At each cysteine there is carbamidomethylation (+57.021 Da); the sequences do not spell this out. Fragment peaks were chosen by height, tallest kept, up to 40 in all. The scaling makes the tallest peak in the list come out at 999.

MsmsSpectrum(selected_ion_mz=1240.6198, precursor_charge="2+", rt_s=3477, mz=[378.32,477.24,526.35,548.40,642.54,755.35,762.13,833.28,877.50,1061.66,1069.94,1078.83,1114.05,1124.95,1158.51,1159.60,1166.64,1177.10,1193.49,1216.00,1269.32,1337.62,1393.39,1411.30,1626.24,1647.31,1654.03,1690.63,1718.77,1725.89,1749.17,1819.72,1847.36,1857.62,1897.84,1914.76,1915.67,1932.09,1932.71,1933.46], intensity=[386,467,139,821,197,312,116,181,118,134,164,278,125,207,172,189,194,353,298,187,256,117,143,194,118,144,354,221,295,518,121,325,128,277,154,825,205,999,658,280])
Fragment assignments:
mz,ion
1914.76,b19-H2O
548.40,y5
1932.71,b19
1725.89,y16
477.24,y4
378.32,y3
1819.72,b18
755.35,b8
1193.49,y11
1718.77,b17
1915.67,b19-H2O 13C
642.54,b7
833.28,y8
762.13,y7
Potential peptides:
1) SLAEVAAIAQDFADNMATIAVACK | probable, 90%
PTMs: only the fixed ones
Backbone bonds with an ion: 9 of 23
Protein's organism: Acetobacterium wieringae

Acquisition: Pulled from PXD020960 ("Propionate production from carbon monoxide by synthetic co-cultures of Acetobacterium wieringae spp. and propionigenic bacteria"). Species listed for the study: Acetobacterium wieringae and Anaerotignum neopropionicum DSM 3847. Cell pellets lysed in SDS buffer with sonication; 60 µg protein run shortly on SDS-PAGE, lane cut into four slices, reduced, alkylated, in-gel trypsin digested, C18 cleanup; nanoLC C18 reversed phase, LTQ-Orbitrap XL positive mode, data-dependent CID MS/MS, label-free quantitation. Sample conditions: strain: Acetobacterium wieringae strain JM + Anaerotignum neopropionicum DSM 3847; material: cell pellet; treatment: carbon monoxide with 20 mM acetate; medium: basal medium with 1 mM formate, 0.1 g/L yeast extract, 20 mM acetate, CO/N2/CO2 (50:30:20) headspace; time: day 4; extract: SDS lysate, in-gel trypsin digest; fraction: gel slice 2. Enzyme: trypsin. The fragmentation method was CID. Fragment m/z values are accurate only to about 0.5.